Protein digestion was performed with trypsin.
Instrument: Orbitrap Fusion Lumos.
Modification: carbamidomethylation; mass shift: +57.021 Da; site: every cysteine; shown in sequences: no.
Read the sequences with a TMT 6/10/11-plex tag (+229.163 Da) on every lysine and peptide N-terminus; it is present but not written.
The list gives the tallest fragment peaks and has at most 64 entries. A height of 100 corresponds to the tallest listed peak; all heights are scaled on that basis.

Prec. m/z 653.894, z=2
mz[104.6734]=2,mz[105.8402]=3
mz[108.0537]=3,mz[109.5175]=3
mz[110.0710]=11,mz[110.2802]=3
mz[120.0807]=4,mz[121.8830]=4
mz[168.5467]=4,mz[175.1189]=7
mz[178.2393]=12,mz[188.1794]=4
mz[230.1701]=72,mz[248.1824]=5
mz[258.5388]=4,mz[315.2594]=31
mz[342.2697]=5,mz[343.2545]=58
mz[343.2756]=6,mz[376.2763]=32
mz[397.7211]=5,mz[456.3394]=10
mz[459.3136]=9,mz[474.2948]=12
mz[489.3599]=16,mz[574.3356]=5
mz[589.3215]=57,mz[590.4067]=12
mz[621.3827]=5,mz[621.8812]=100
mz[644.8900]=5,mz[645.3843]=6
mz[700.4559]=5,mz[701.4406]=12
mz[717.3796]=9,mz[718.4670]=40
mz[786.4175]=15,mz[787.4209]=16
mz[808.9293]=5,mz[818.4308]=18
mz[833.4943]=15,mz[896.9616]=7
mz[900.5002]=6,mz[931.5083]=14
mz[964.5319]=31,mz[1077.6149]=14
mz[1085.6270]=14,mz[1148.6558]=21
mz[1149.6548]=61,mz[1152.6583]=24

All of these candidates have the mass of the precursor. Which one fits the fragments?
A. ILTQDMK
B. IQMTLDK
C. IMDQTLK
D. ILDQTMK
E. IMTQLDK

Select C (IMDQTLK).

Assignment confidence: almost certain, 99%
Fragment ions:
230.1701 cleaved tag
315.2594 a_1
343.2545 b_1
376.2763 y_1
474.2948 b_2
489.3599 y_2
589.3215 b_3
590.4067 y_3
644.8900 precursor-H2O++
645.3843 precursor-NH3++
700.4559 y_4-H2O
701.4406 y_4-NH3
717.3796 b_4
718.4670 y_4
818.4308 b_5
833.4943 y_5
931.5083 b_6
964.5319 y_6